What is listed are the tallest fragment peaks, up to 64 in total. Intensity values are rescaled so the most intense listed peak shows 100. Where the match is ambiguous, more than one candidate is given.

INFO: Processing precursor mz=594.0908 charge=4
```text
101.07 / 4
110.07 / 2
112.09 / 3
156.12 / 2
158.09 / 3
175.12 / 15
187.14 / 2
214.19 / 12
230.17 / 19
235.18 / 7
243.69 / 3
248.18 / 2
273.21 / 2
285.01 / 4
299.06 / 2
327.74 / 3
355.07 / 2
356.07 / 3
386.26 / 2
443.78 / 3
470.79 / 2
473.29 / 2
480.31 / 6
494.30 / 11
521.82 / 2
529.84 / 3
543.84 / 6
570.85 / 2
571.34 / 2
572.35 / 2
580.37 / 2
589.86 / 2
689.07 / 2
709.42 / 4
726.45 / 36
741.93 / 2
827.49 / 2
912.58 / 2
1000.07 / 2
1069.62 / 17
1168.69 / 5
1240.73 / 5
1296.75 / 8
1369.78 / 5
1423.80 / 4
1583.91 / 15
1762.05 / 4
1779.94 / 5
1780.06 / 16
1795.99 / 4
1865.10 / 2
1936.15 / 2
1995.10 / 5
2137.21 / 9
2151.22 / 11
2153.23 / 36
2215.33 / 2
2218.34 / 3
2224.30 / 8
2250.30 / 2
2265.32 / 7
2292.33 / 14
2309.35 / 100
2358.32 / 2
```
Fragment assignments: y1 +R at 175.12 | b4 at 726.45 | b5 +T at 827.49 | b6++ +I at 470.79 | b7 +E at 1069.62 | b8 +V at 1168.69 | b9 +Q at 1296.75 | y1-NH3 at 158.09 | y9-CH4SO at 1240.73 | y10-CH4SO at 1369.78 | y12-CH4SO at 1583.91 | y14-CH4SO at 1795.99 | b4-NH3 at 709.42 | b12-CH4SO at 1865.10 | b13-CH4SO at 1936.15 | Imm-Q at 101.07 | Imm-R-NH3 at 112.09 | whole tag at 230.17
Proposed peptide: RK[TMT6plex]PDTIEVQQM[Oxidation]K[TMT6plex]AQAR (strong, 90%)
Modifications: a TMT 6/10/11-plex tag on K2, oxidation on M11 and a TMT 6/10/11-plex tag on K12; Chemical formula: C95[13C]8H179N29[15N]2O30S; Calculated mass: 2372.3364 Da; Matched intensity: 32%; Backbone bonds with an ion: 7 of 15; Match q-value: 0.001; Residues whose order the peaks leave open: R1-D4, Q10-A15

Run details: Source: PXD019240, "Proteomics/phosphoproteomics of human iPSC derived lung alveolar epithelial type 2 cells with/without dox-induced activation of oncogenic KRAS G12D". Sample: Homo sapiens. Sample details: strain: iPSC line with NKX2-1 GFP and SFTPC tdTomato reporters; material: iPSC-derived alveolar epithelial type 2 cells; genotype: doxycycline-inducible KRAS G12D in AAVS1; extract: whole proteome; tmt mix: doxycycline vs vehicle. Proteolytic enzyme: trypsin. Which instrument? Q Exactive HF-X. Peaks come from MaxQuant's processed lists, in which most multiply charged fragments are given as 1+.